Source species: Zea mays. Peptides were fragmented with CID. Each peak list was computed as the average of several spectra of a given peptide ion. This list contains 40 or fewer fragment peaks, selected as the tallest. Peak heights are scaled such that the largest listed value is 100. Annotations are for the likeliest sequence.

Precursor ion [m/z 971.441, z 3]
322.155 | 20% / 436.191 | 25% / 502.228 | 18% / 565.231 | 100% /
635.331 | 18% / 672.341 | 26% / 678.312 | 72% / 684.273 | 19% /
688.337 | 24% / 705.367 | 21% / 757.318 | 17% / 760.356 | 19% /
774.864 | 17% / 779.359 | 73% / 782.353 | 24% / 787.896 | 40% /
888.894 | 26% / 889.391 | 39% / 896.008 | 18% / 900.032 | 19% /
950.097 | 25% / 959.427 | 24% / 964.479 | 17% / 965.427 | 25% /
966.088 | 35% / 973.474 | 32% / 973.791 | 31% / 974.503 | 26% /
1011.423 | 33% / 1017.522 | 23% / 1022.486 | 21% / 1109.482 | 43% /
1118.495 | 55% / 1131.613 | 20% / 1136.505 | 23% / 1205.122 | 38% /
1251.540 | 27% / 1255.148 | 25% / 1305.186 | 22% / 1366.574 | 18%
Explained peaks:
y2	322.16
y3	436.19
y4	565.23
y5	678.31
y6	779.36
b15²⁺	888.89
b15²⁺ isotope	889.39
parent-CH4SO³⁺	950.10
parent-H2O³⁺	965.43
b19-NH3²⁺	1109.48
y9-H2O	1118.50
y9	1136.51
y10	1251.54
Interpretation: KPEGPILEFDC[+57.0215]NFNDDELTIENM[+15.9949]R
Match probability: 90%
Also possible: n/a
Molecular formula: C124H190N32O45S2; Explained intensity: 46%; Backbone bonds with an ion: 7 of 23; Order taken from the database: K1-N14, D16-L18, M23-R24